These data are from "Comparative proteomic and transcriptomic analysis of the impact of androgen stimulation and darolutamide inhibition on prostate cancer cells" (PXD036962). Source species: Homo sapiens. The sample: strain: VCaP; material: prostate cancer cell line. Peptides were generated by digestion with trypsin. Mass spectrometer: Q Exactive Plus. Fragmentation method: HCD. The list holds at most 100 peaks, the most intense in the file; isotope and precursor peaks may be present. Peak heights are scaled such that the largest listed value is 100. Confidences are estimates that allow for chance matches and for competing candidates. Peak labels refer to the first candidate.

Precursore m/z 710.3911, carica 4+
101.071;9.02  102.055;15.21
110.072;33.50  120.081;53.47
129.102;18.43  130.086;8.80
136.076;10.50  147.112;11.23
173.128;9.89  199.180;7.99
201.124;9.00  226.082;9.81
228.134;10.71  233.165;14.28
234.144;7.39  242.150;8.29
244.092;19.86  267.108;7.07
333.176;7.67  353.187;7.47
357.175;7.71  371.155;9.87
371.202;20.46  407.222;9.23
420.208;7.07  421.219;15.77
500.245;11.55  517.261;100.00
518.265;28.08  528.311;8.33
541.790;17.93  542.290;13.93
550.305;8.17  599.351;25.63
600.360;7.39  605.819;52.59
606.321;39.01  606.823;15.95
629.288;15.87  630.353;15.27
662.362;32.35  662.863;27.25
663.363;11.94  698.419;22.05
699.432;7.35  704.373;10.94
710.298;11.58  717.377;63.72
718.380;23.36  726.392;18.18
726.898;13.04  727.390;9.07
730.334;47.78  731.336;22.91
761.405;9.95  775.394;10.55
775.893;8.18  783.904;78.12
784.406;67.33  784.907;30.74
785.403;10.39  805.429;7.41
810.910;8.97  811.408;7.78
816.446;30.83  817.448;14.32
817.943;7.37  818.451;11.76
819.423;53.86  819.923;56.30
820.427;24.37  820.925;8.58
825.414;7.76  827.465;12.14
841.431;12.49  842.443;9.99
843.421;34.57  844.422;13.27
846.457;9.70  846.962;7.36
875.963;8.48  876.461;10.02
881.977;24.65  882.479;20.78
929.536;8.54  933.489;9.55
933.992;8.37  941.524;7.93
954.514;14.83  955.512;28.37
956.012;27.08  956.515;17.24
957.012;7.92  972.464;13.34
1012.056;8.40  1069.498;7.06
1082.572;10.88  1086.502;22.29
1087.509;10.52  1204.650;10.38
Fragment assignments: y1 147.112; y3 333.176; y4 420.208; y5 517.261; y6 630.353; y7 717.377; y8 816.446; y9 929.536; y12 1204.650; b5 528.311; b6 599.351; b7 698.419; b8 827.465; b15^2 761.405; b17^2 846.457; b18^2 881.977; b19^2 955.512; b20^2 1012.056; y1-H2O 129.102; y1-NH3 130.086; int GGI 228.134; int VAA 242.150; int PSGE 371.155; imm(Q) 101.071; imm(E) 102.055; imm(H) 110.072; imm(F) 120.081; y5 isotope 518.265; b6 isotope 600.360; y7 isotope 718.380; y8 isotope 817.448; y8 2nd isotope 818.451; b17^2 isotope 846.962; b18^2 isotope 882.479; b19^2 isotope 956.012; b19^2 2nd isotope 956.515; b19^2 3rd isotope 957.012
Top hit: KTQVAAVETGGITQHIGAFLVSLPSGEK
Confidence: almost certain
Formula: C126H208N34O40 | Precursor mass error: +2.3 ppm | Backbone bonds with an ion: 16 of 27 | Protein: Translation initiation factor IF-2, mitochondrial (MTIF2, P46199) | Species: Homo sapiens